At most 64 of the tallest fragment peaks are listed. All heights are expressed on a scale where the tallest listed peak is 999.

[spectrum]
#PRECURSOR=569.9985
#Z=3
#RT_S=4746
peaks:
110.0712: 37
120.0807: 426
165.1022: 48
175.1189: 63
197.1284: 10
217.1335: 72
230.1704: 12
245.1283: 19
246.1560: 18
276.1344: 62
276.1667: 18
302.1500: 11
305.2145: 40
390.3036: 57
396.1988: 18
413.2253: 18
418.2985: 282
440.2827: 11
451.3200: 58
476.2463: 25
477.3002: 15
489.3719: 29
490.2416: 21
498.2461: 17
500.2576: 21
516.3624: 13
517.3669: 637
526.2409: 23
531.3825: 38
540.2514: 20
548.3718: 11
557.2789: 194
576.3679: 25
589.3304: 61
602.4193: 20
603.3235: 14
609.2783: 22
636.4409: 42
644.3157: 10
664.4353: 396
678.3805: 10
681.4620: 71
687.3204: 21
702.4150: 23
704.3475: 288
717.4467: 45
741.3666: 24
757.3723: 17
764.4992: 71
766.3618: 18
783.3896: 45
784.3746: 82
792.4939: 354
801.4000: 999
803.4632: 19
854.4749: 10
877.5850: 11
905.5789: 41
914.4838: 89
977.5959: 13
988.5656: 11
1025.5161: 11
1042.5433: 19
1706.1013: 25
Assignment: (tmtpro)-LIADTSTIITEAR
Conf.: fairly high, 90%
Molecular formula: C68[13C]7H131N17[15N]2O25
Share of listed intensity explained: 13%
Bond coverage: 10 of 12
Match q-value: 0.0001
Organism: Rattus norvegicus
Ion assignments:
m/z 418.2985: b1
m/z 175.1189: y1
m/z 589.3304: y5
m/z 390.3036: a1
m/z 717.4467: b4
m/z 305.2145: tag ion
m/z 531.3825: b2
m/z 476.2463: y4
m/z 702.4150: y6
m/z 602.4193: b3
m/z 803.4632: y7
m/z 246.1560: y2
m/z 988.5656: b7-H2O

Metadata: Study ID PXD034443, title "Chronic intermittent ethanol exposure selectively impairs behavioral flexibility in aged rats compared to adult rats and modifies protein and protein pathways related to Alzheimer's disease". Organism of origin: Rattus norvegicus. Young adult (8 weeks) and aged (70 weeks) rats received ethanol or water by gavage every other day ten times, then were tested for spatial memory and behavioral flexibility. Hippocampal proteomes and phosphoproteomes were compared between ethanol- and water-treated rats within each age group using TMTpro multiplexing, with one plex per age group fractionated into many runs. Conditions of this sample: material: hippocampus; time: aged (70 weeks old at start); tmt mix: ethanol gavage and water gavage rats; fraction: 3. Protease used: trypsin. Instrument = Q Exactive HF.